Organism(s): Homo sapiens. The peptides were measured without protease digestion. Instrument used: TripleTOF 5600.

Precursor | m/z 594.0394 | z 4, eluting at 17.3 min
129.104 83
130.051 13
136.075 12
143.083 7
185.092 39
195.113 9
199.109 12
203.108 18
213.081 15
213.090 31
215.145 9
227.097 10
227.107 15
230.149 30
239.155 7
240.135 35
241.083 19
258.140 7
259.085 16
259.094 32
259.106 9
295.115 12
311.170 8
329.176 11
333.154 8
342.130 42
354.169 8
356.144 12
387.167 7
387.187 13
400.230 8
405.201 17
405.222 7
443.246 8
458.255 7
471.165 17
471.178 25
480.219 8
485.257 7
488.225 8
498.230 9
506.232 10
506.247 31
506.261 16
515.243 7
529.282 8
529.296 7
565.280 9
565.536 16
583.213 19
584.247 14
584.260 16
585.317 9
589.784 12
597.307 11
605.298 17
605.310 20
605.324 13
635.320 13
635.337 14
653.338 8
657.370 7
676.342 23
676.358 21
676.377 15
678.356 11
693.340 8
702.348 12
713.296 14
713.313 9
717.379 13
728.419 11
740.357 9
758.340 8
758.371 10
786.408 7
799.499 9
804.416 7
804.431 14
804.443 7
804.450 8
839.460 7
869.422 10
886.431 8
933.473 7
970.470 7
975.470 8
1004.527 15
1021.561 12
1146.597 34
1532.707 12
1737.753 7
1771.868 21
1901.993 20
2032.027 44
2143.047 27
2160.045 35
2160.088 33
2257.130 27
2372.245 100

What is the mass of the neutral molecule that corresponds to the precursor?
(m/z − 1.00728) × 4 = 2372.128 Da.

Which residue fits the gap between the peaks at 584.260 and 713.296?
Measured gap 129.036 versus residue mass 129.043: a match to glutamate (E).

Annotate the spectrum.
- y3 +KEE, 405.201
- y4 +T, 506.247
- y5 +V, 605.310
- y6 +A, 676.358
- y7 +K, 804.443
- y8 +E, 933.473
- y9 +A, 1004.527
- y11 +AA, 1146.597
- y13^2+ +EQ, 702.348
- y16^3+ +EKE, 597.307
- y18 +EI, 2032.027
- b2 +DP, 213.090
- b3 +E, 342.130
- b4 +E, 471.178
- b5 +I, 584.260
- b6 +E, 713.296
- y1-18, 130.051
- y2-18, 259.094
- y3-18, 387.187
- y10-18^2+, 529.282
- y11-17^2+, 565.280
- y13-18^2+, 693.340
- y14-17^2+, 758.371
- y16-18, 1771.868
- y16-18^2+, 886.431
- y19-18, 2143.047
- a2, 185.092
- p-17^4+, 589.784
- int PEE, 356.144
- int KEEQ, 515.243

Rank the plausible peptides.
#1 DPEEIEKEEQAAAEKAVTKEE (high)

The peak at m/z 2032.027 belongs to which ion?
Ion y18 is the peak at m/z 2032.027: the last 18 residues (EIEKEEQAAAEKAVTKEE), charge 1+.

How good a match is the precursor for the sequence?
Theoretical m/z 594.0381; mass error +2.3 ppm.